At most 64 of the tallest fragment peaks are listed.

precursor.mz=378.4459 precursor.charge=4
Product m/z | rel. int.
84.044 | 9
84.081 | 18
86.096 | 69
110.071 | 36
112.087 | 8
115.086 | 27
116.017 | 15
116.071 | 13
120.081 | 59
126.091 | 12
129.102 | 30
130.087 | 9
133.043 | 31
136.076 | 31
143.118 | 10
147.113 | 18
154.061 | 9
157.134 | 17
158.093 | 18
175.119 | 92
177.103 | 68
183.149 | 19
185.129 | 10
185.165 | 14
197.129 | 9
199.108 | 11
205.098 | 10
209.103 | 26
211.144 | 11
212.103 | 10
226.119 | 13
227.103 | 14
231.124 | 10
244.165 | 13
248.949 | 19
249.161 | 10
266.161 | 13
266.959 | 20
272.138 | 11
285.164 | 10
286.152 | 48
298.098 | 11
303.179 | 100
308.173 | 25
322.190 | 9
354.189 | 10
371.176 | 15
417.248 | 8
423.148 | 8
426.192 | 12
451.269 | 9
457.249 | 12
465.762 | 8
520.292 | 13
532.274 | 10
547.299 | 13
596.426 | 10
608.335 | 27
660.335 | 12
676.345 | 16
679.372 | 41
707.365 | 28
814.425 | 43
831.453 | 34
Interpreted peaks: 175.119 (y1); 303.179 (y2); 266.161 (b2); 426.192 (b3); 707.365 (b6); 354.189 (b6++); 158.093 (y1-NH3); 286.152 (y2-NH3); 679.372 (a6); 371.176 (internal C(cam)PL); 84.044 (imm. Q-NH3); 84.081 (imm. K-NH3); 86.096 (imm. L/I); 110.071 (imm. H); 112.087 (imm. R-NH3); 133.043 (imm. C(cam))
Best hit: KHC(cam)PLAIDC(cam)LQR (0.90)
Modifications: carbamidomethylation on C3 and carbamidomethylation on C9 | Calculated monoisotopic mass: 1509.7544 Da | Error: +0.0 ppm | Intensity explained: 40% | Order taken from the database: K1-H2, P4-A6, I7-L10

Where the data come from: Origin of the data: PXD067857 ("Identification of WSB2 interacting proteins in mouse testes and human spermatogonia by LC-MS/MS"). Species listed for the study: Homo sapiens and Mus musculus. Experimental condition: material: testis lysate; treatment: control IgG pull-down. The peptides result from digestion with trypsin. Instrument | Orbitrap Fusion Lumos. Where isotope peaks gave a fragment's charge, it was converted to its singly charged m/z.